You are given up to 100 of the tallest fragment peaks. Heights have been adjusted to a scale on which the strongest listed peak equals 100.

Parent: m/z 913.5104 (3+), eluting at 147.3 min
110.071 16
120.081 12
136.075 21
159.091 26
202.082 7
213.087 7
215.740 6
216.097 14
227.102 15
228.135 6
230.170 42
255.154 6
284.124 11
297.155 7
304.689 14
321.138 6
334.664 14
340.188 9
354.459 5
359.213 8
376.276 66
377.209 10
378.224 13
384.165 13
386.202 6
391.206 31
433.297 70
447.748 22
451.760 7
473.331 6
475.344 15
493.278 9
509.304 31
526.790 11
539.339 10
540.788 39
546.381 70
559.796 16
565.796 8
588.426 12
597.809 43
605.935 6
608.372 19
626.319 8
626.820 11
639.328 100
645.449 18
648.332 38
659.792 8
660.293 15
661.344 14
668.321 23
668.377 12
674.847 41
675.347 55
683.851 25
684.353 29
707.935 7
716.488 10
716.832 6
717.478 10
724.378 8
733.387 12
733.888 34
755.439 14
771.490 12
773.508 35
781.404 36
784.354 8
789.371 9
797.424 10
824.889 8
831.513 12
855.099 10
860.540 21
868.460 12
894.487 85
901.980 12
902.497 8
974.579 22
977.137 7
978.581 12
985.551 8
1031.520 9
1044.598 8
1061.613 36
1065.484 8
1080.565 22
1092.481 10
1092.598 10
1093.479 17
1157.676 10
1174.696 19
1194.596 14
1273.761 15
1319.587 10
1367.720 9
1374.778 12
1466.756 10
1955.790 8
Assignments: 110.071 [imm. H]; 159.091 [imm. W]; 202.082 [internal SN]; 216.097 [internal NT]; 228.135 [internal GAV]; 230.170 [tag ion]; 334.664 [b4++]; 359.213 [b1]; 376.276 [y1]; 386.202 [internal NTAV]; 391.206 [b5++]; 433.297 [y2]; 447.748 [b6++]; 540.788 [b7++]; 546.381 [y3]; 597.809 [b8++]; 639.328 [b9-H2O++]; 645.449 [y4]; 648.332 [b9++]; 668.321 [b4]; 674.847 [b10-H2O++]; 675.347 [b10-H2O++ isotope]; 683.851 [b10++]; 684.353 [b10++ isotope]; 716.488 [y5]; 724.378 [b11-H2O++]; 733.387 [b11++]; 773.508 [y6]; 781.404 [b5]; 860.540 [y7]; 894.487 [b6]; 974.579 [y8]; 1044.598 [y9-NH3]; 1061.613 [y9]; 1080.565 [b7]; 1157.676 [y10-NH3]; 1174.696 [y10]; 1273.761 [y11]
Proposed sequence: (+229.16)-EHGDILWNTAVVISNSGAVLGK(+229.16), very high
PTMs: a TMT 6/10/11-plex tag on the N-terminus and a TMT 6/10/11-plex tag on K22 | Mass error: -2.7 ppm | Share of listed intensity explained: 62% | Cleavages seen: 19 of 21 | Protein match: CN hydrolase domain-containing protein (UPB1, A0ABI8A9B9) | Organism: Felis catus | Measured neutral mass: 2737.509 Da | Order not shown by the fragments: H2-D4

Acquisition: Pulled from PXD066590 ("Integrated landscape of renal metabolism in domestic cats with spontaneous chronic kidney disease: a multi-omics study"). Sample source (organism): Felis catus. Experimental condition: material: kidney medulla. The proteins were cleaved with trypsin. Data acquired on Orbitrap Fusion Lumos.